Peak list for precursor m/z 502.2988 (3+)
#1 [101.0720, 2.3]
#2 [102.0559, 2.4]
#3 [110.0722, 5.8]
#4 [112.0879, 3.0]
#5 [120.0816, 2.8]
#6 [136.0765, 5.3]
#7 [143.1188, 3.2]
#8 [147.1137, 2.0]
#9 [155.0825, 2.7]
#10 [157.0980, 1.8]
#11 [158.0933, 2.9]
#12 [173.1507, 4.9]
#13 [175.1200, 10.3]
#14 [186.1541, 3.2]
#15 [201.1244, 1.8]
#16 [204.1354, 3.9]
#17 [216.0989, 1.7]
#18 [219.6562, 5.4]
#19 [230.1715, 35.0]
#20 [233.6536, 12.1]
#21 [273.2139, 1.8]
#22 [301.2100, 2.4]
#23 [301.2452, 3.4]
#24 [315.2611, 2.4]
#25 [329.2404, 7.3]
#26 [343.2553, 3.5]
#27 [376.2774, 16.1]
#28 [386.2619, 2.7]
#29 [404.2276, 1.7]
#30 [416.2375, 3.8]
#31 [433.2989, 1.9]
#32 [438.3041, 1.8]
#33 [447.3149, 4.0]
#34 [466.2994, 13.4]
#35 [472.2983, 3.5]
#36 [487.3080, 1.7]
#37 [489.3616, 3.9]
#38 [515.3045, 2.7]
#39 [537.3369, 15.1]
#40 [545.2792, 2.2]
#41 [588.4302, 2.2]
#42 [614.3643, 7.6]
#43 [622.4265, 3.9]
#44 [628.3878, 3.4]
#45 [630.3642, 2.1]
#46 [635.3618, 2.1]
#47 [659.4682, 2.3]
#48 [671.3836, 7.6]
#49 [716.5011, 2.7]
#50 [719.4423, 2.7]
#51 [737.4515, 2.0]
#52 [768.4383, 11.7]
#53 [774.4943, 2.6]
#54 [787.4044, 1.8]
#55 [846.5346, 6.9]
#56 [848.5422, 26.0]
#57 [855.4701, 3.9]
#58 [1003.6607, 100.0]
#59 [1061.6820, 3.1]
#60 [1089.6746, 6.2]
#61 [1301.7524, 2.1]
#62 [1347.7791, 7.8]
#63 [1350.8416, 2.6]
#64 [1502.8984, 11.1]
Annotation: 230.1715 tag ion | 537.3369 b3 | 466.2994 b2 | 233.6536 b2^2 | 768.4383 y7 | 175.1200 y1 | 614.3643 y5 | 671.3836 y6 | 329.2404 b1 | 110.0722 immonium H | 855.4701 y8 | 301.2452 a1 | 112.0879 immonium R-NH3 | 158.0933 y1-NH3 | 719.4423 b5-H2O | 101.0720 immonium Q | 737.4515 b5 | 438.3041 a2 | 404.2276 y3
Interpretation: (tmt)-VHAISPGPLQTR, probability 0.99
Modified residues: a TMT 6/10/11-plex tag on the N-terminus
Chemical formula: C64[13C]4H114N19[15N]O18
Error: +1.4 ppm
Bonds covered: 9 of 11
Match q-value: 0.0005
Protein match: Enoyl-[acyl-carrier-protein] reductase [NADH] (fabI2, Q0K0R0)
Residues: 189-200
Taxon: Cupriavidus necator

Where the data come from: The sample material stems from Cupriavidus necator H16. Experimental condition: strain: H16; material: cells. The digesting enzyme was trypsin. Acquisition instrument: Q Exactive. These are deconvoluted peaks, so an ion of higher charge, the precursor included, can appear at its 1+ m/z.